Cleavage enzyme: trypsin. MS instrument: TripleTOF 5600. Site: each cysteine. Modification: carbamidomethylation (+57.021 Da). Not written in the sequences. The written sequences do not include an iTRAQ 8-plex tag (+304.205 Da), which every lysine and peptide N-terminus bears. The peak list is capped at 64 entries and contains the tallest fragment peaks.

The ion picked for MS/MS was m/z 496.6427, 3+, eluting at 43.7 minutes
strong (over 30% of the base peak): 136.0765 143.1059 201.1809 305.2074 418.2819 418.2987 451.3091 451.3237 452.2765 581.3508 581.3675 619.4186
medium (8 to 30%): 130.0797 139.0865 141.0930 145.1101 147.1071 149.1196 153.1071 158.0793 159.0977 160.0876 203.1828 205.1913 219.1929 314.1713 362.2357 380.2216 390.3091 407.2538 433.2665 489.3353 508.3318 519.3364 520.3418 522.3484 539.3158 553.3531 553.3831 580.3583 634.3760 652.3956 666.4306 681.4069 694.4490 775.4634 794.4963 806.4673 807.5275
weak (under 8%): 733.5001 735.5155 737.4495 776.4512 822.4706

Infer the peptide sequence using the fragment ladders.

The precursor has m/z 496.6427 and charge 3+, which gives a neutral mass of 1486.906 Da.

The y ions, taken from the C-terminus, build up from water plus a proton (19.018):
y1 451.3237: +432.3059 = K(+304.21)
y2 580.3583: +129.0346 = E
y3 681.4069: +101.0486 = T
y4 794.4963: +113.0894 = L/I
Last y ion to MH+: 693.42 = residues left unassigned

b series, read from the N-terminus, starting from a proton (1.007):
b1 418.2987: +417.2914 = L/I with the terminal +304.21
b2 581.3675: +163.0688 = Y
b3 694.4490: +113.0815 = L/I
b4 807.5275: +113.0785 = L/I
The last b ion falls 662.38 short of MH+ minus water, which corresponds to residues left unassigned

The spectrum is assigned to LYLLTEK, calculated mass 1486.922 Da. The steps do not tell L from I, so the letters chosen there are not shown by the ladders.

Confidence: very high
Peak assignments: 451.3237 (y1), 580.3583 (y2), 681.4069 (y3), 794.4963 (y4), 418.2987 (b1), 581.3675 (b2), 694.4490 (b3), 807.5275 (b4), 390.3091 (a1), 136.0765 (Y immonium)